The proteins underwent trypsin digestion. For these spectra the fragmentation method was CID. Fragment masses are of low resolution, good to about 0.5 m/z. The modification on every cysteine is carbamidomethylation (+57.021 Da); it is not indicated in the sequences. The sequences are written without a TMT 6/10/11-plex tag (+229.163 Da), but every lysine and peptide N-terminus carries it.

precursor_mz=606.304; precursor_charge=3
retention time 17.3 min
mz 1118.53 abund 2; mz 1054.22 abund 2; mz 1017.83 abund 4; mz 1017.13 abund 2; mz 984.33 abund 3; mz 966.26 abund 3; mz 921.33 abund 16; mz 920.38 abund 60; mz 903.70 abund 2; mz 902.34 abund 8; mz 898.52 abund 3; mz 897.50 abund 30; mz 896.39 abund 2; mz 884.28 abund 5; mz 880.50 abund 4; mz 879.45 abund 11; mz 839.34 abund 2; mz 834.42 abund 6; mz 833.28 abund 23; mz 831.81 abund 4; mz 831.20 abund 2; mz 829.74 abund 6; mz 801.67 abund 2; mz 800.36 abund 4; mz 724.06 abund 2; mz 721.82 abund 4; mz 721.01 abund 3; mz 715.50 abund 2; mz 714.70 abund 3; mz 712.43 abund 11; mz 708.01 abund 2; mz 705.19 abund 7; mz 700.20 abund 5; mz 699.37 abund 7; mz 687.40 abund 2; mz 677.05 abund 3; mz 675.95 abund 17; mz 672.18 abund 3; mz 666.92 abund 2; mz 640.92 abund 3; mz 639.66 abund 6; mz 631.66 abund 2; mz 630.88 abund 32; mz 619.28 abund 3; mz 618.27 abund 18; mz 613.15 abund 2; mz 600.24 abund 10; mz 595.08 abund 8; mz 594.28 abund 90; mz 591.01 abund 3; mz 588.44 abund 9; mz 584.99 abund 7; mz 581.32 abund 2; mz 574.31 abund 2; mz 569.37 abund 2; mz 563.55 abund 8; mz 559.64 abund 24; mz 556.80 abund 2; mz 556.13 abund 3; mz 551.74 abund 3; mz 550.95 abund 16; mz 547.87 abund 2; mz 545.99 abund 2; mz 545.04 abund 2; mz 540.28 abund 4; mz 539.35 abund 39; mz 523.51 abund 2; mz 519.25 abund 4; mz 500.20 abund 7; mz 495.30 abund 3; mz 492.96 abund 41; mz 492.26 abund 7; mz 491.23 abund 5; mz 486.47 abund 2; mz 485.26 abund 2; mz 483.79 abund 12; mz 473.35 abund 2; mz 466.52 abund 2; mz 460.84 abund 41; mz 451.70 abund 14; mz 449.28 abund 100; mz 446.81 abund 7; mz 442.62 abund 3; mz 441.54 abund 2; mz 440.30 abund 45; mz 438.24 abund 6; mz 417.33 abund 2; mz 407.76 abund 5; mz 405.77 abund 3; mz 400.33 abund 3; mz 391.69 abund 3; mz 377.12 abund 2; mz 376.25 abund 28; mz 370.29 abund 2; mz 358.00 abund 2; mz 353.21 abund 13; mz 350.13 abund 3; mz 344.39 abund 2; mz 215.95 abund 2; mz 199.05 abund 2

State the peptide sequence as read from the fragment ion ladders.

At charge 3+, a precursor m/z of 606.304 gives a neutral mass of 1815.890 Da.

y series, read from the C-terminus, beginning at water plus a proton (19.018):
y1 376.25: +357.23 = K(+229.16)
y2 539.35: +163.10 = Y
y3 699.37: +160.02 = C(+57.02)
y4 800.36: +100.99 = T
y5 897.50: +97.14 = P
Gap between the last y ion and the whole peptide (MH+): 919.40 = residues not identified by this step

b-ion ladder, read starting at the N-terminus, from a single proton (1.007):
b2 519.25: +518.24 = a gap that could be C(+57.02) + E, after taking off the terminal +229.16
b3 618.27: +99.02 = V
b5 833.28: +215.01 = a gap that could be N + T, or Q + S
b6 920.38: +87.10 = S
b8 1118.53: +198.15 = a gap that could be P + T, or V + V
Spacing between the final b ion and MH+ minus water: 680.36 = residues not identified by this step

These singly charged ions give only part of the sequence: [gap 518.24]V[gap 215.01]SPTCYK.

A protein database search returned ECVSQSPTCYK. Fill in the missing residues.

518.24 = [TMT6plex]-EC[Carbamidomethyl] (calculated 518.236)
215.01 = SQ (calculated 215.091)
The whole peptide comes to 1815.890 Da, against 1815.890 measured.

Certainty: 0.99
Interpreted peaks:
353.21 → b4^2+
376.25 → y1
377.12 → y1 iso1
440.30 → y5-18^2+
449.28 → y5^2+
451.70 → b6-18^2+
460.84 → b6^2+
483.79 → y6-18^2+
491.23 → a2
492.96 → y6^2+
519.25 → b2
539.35 → y2
540.28 → y2 iso1
550.95 → b8-18^2+
556.80 → y7^2+
559.64 → b8^2+
600.24 → y8^2+ or b3-18
618.27 → b3
619.28 → b3 iso1
630.88 → b9-18^2+
699.37 → y3
712.43 → b10-18^2+
800.36 → y4
833.28 → b5
834.42 → b5 iso1
879.45 → y5-18
880.50 → y5-18 iso1
897.50 → y5
898.52 → y5 iso1
902.34 → b6-18
920.38 → b6
921.33 → b6 iso1
1118.53 → b8